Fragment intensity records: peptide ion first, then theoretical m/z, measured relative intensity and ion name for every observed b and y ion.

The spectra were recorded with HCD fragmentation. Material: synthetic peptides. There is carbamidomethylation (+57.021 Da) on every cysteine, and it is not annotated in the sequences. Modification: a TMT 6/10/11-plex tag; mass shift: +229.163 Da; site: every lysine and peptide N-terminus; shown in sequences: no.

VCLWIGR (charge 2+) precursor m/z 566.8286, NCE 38
175.119 73 y1+
232.140 20 y2+
329.239 38 b1+
345.224 12 y3+
489.269 56 b2+
531.304 12 y4+
602.353 100 b3+
644.388 13 y5+
788.433 67 b4+
804.419 40 y6+
901.517 14 b5+
958.538 16 b6+

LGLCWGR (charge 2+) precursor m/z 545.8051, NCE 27
175.119 98 y1+
232.140 14 y2+
343.254 100 b1+
400.276 12 b2+
418.220 10 y3+
513.360 43 b3+
578.250 17 y4+
673.390 83 b4+
748.356 68 y6+
859.470 34 b5+
916.491 41 b6+

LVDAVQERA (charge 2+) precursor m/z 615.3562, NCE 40
246.156 34 y2+
343.254 57 b1+
375.199 7 y3+
442.323 23 b2+
503.257 7 y4+
557.350 100 b3+
570.832 8 b8++
602.326 35 y5+
628.387 95 b4+
673.363 95 y6+
727.455 51 b5+
788.390 17 y7+
855.514 13 b6+
887.458 21 y8+
984.556 9 b7+

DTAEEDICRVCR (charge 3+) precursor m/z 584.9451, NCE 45
175.119 100 y1+
295.663 6 y4++
335.150 30 y2+
345.197 60 b1+
375.679 8 y5++
432.221 79 y6++
434.218 44 y3+
446.245 81 b2+
489.734 10 y7++
517.282 99 b3+
554.255 9 y8++
618.777 2 y9++
646.325 86 b4+
654.295 6 y10++
660.309 5 b9++
704.819 13 y11++
750.350 2 y5+
775.367 26 b5+
863.434 2 y6+
890.394 79 b6+
1003.478 5 b7+
1163.509 3 b8+
1236.546 2 y9+

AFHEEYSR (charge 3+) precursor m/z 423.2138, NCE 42
175.119 29 y1+
262.151 12 y2+
293.171 10 b3++
301.207 100 b1+
357.692 6 b4++
410.683 3 y6++
422.214 2 b5++
425.214 18 y3+
448.276 83 b2+
554.257 17 y4+
585.335 7 b3+
683.299 16 y5+
820.358 2 y6+

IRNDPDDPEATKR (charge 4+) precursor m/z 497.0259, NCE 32
175.119 2 y1+
250.181 1 b2++
307.203 1 b3++
352.734 10 y4++
364.716 100 b4++
419.893 1 y9+++
465.782 85 y6++
470.756 6 b6++
523.296 10 y7++
528.270 53 b7++
576.796 1 b8++
580.809 1 y8++
604.328 2 b12+++
629.335 59 y9++
641.317 5 b9++

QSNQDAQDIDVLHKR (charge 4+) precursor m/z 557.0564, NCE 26
175.119 2 y1+
335.222 3 y3++
358.229 17 b1+
370.571 1 y7+++
391.764 3 y4++
441.298 15 y5++
445.261 13 b2+
451.600 4 y9+++
475.279 3 y10+++
498.811 27 y6++
513.621 1 y11+++
555.353 39 y7++
556.307 7 y12+++
559.304 28 b3+
612.867 100 y8++
676.896 83 y9++
687.362 9 b4+
712.415 50 y10++
769.928 38 y11++
802.389 19 b5+
833.957 3 y12++
873.426 10 b6+

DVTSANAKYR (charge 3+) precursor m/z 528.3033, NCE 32
175.119 39 y1+
338.182 4 y2+
345.197 24 b1+
348.224 3 y3++
383.742 7 y4++
440.764 5 y5++
444.266 15 b2+
476.282 6 y6++
519.798 14 y7++
545.313 18 b3+
570.322 26 y8++
619.856 91 y9++
623.364 100 b8++
632.345 32 b4+
695.440 5 y3+
703.382 27 b5+
704.895 75 b9++
766.477 4 y4+
817.425 16 b6+
880.520 6 y5+
888.462 6 b7+
951.557 3 y6+
1038.589 5 y7+
1139.637 3 y8+

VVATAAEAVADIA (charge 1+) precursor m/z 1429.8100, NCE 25
329.239 26 b1+
428.307 25 b2+
499.344 27 b3+
600.392 44 b4+
671.429 48 b5+
742.466 44 b6+
871.509 86 b7+
942.546 93 b8+
1041.614 100 b9+
1112.651 38 b10+
1227.678 63 b11+
1340.762 27 b12+

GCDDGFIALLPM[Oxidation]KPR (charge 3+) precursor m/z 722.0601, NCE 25
175.119 4 y1+
272.172 7 y2+
437.263 35 y5++
493.805 18 y6++
550.347 7 y7++
562.249 17 b3+
585.865 13 y8++
642.407 6 y9++
677.276 27 b4+
734.298 15 b5+
744.452 34 y11++
801.966 24 y12++
873.518 100 y5+
881.366 50 b6+
986.602 21 y6+
994.450 9 b7+
1065.487 41 b8+
1099.686 9 y7+
1170.723 9 y8+
1178.571 21 b9+
1291.655 11 b10+

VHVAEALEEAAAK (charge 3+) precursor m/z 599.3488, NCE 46
233.652 19 b2++
283.187 33 b3++
318.705 36 b4++
329.239 25 b1+
376.276 31 y1+
383.226 58 b5++
418.745 37 b6++
447.313 34 y2+
466.298 100 b2+
518.350 25 y3+
565.366 28 b3+
589.387 16 y4+
636.403 15 b4+
718.430 7 y5+
765.446 19 b5+
836.483 13 b6+
847.472 3 y6+
949.567 2 b7+